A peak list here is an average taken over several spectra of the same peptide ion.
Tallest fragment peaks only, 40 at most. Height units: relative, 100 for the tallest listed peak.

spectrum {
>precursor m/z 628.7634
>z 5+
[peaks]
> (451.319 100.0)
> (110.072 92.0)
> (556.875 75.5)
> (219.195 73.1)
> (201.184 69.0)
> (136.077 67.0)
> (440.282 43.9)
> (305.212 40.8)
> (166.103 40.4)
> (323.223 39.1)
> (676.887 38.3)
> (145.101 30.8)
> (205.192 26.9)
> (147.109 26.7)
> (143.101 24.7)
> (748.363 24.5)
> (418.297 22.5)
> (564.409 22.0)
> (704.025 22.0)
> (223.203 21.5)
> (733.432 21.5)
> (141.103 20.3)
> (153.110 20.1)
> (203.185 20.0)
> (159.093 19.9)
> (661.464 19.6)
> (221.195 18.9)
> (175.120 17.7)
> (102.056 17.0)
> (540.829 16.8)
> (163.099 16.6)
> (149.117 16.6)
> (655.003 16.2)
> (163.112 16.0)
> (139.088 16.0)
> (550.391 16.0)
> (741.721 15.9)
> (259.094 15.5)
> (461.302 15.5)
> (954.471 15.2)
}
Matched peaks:
451.319  y1+
110.072  immonium H
305.212  cleaved tag
676.887  b7++
418.297  b1+
733.432  b8++
540.829  b4++
First choice: (+304.21)-LDK(+304.21)DSQGLIFLTNHGDLVNK(+304.21) (confidence 85%)
Mods: an iTRAQ 8-plex tag on the N-terminus, an iTRAQ 8-plex tag on K3 and an iTRAQ 8-plex tag on K20; Elemental formula: C119[13C]21H231N36[15N]3O41; Backbone bonds with an ion: 5 of 19; Source protein: Dual-specificity RNA pseudouridine synthase RluF (rluF, P32684); Organism: Escherichia coli

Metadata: The biological material was derived from Escherichia coli. Fragmented by HCD.